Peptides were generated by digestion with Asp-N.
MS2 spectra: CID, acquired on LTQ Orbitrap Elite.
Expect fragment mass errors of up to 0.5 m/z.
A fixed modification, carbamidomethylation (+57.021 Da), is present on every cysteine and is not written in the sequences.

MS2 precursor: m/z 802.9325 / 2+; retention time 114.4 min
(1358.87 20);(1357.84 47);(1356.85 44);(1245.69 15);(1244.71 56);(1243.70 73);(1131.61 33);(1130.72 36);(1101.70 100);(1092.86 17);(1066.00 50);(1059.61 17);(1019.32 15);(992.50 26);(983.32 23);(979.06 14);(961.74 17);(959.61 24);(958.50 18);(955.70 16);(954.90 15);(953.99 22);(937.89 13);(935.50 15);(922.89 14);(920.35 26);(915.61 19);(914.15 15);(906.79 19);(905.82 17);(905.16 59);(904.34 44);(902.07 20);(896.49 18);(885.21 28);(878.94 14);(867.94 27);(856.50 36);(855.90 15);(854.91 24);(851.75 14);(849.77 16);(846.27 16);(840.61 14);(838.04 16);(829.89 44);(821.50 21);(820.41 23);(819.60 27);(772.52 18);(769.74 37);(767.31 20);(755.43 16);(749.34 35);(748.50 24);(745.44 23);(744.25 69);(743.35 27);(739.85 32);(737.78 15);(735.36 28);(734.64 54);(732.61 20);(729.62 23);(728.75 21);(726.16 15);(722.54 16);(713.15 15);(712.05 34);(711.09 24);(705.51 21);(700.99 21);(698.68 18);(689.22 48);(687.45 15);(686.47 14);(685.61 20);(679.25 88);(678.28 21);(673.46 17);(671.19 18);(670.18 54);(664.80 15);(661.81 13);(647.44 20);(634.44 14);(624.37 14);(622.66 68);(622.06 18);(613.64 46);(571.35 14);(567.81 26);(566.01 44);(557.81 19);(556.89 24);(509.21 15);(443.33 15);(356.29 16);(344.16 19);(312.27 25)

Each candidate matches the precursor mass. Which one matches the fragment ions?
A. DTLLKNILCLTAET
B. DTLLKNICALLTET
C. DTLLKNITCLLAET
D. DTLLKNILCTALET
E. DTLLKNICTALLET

The answer is E. Counting the matched b and y ions gives 8 for A, 10 for B, 9 for C, 10 for D and 15 for E.

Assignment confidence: 0.99
Peak identities: b3-H2O+ = 312.27; b4+ = 443.33; b10++ = 566.01; b5+ = 571.35; b11++ = 622.66; y6+ = 647.44; b12++ = 679.25; b6+ = 685.61; y8+ = 920.35; b8+ = 958.50; b9+ = 1059.61; b10+ = 1130.72; b11+ = 1243.70; b11+ 13C = 1244.71; b12+ = 1356.85